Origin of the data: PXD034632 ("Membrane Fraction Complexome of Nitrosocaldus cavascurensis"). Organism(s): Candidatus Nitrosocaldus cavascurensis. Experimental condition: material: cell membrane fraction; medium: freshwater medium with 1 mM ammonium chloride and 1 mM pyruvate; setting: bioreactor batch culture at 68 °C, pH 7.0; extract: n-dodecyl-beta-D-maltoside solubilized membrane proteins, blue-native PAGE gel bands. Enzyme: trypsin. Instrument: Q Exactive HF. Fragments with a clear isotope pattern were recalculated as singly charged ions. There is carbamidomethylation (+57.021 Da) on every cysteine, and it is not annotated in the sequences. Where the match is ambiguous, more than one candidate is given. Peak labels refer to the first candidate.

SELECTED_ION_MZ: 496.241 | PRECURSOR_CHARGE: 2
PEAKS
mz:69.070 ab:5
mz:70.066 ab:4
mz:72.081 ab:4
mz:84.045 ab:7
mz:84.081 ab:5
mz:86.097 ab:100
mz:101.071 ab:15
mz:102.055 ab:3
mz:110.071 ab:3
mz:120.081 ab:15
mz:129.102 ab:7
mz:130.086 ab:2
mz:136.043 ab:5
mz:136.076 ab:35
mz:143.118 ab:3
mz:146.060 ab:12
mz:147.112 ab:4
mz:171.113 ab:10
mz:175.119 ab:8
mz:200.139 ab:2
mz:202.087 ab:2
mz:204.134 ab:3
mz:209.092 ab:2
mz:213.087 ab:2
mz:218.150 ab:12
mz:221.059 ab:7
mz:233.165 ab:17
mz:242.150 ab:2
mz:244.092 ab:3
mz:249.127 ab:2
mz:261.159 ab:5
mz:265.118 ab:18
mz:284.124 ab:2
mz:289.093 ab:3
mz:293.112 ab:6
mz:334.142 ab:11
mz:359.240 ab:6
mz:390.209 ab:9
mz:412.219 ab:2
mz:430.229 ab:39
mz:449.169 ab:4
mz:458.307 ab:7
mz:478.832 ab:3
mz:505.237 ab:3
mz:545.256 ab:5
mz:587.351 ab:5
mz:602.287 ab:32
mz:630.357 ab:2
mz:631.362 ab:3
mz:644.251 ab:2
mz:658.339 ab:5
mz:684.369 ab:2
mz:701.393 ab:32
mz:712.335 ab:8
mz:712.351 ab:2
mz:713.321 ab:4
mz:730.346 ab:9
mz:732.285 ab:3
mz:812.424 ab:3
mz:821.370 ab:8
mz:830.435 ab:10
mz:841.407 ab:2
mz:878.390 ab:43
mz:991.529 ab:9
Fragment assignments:
- imm(P), 70.066
- imm(K-NH3), 84.081
- imm(L/I), 86.097
- y(1)-H2O+, 129.102
- y(1)-NH3+, 130.086
- a(2)+, 143.118
- y(1)+, 147.112
- b(2)+, 171.113
- y(2)-H2O+, 200.139
- int(DP), 213.087
- y(2)+, 218.150
- int(GM[+31.9898]), 221.059
- int(PDA), 284.124
- b(3)+, 334.142
- y(4)-H2O+, 412.219
- y(4)+, 430.229
- int(GM[+31.9898]LD), 449.169
- y(5)+, 545.256
- y(6)+, 658.339
- y(7)+, 821.370
- y(8)+, 878.390
ID: IGM[+31.9898]LDPDAK [very likely]
Elemental formula: C41H70N10O16S; Theoretical neutral mass: 990.4692 Da; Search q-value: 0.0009; From protein: Uncharacterized protein (NCAV_1290, A0A2K5AS50); Position in protein: 428-436; Protein's organism: Candidatus Nitrosocaldus; Residues the ladder does not order: P6-D7